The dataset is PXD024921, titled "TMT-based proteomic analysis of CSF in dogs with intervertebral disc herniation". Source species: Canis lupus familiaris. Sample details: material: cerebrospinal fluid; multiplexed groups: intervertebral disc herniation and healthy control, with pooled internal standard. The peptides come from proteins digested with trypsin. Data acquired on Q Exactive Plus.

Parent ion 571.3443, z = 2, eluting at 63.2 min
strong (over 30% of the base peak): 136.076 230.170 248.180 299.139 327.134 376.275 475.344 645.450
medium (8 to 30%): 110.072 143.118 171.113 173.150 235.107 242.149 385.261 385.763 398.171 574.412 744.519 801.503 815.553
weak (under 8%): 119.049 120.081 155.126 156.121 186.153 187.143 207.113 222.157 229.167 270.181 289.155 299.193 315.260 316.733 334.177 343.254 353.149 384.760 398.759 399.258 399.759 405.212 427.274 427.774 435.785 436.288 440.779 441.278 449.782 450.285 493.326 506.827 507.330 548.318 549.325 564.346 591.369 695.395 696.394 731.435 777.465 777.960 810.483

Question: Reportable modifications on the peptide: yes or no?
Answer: Yes, specifically a TMT 6/10/11-plex tag on K8.

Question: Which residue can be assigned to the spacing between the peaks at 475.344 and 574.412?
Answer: Gap of 99.068 observed, consistent with residue mass 99.068 for valine (V).

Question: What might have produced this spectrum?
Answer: YYAVAVVK(+229.16)
P(correct): 99%

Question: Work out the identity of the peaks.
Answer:
m/z 136.076: Y immonium
m/z 143.118: int(AV-CO)
m/z 171.113: int(AV)
m/z 207.113: int(YA-CO)
m/z 230.170: intact tag
m/z 235.107: int(YA)
m/z 242.149: int(AVA)
m/z 270.181: int(VAV)
m/z 299.139: a2
m/z 327.134: b2
m/z 334.177: int(YAV)
m/z 376.275: y1
m/z 398.171: b3
m/z 405.212: int(YAVA)
m/z 475.344: y2
m/z 574.412: y3
m/z 645.450: y4
m/z 744.519: y5
m/z 815.553: y6

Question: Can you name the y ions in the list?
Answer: y1, y2, y3, y4, y5 and y6.

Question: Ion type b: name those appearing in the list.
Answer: b2 and b3.